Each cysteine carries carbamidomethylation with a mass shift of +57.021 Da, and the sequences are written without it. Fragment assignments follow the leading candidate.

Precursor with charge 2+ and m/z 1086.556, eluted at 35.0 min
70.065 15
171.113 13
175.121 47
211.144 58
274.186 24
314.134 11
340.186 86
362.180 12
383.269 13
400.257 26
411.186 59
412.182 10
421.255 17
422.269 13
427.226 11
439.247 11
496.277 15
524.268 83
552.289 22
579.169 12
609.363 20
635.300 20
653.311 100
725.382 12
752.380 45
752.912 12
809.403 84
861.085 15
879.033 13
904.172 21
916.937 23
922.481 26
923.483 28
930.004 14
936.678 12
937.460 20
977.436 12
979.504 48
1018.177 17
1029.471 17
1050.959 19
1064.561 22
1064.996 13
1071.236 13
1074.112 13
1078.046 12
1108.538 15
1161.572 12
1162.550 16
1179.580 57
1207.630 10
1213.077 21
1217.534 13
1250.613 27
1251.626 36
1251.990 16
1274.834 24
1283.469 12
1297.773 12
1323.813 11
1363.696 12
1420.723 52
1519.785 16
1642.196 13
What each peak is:
imm P: 70.07
a2: 171.11
y1: 175.12
PI internal: 211.14
y2: 274.19
b3: 314.13
PIE internal: 340.19
b4: 411.19
y3: 421.26
a5: 496.28
b5: 524.27
y4: 552.29
b6-18: 635.30
b6: 653.31
b7: 752.38
b8: 809.40
b9: 922.48
b9 iso1: 923.48
y17^2+: 930.00
y8: 979.50
b11: 1064.56
precursor-17^2+: 1078.05
y9: 1108.54
y10-18: 1161.57
y10-17: 1162.55
y10: 1179.58
b13: 1250.61
b13 iso1: 1251.63
b14: 1363.70
y13: 1420.72
y14: 1519.79
Candidate peptides:
- (fo)-VADPIEVGIAAEGLQEMFVR, high
Modifications: formylation on the N-terminus
Molecular formula: C96H154N24O31S
Monoisotopic mass: 2171.0933 Da
Share of listed intensity explained: 69%
Cleavages seen: 16 of 19
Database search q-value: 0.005
Measured neutral mass: 2171.097 Da

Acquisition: Peptides were produced with trypsin as the protease. How were the ions fragmented? By CID.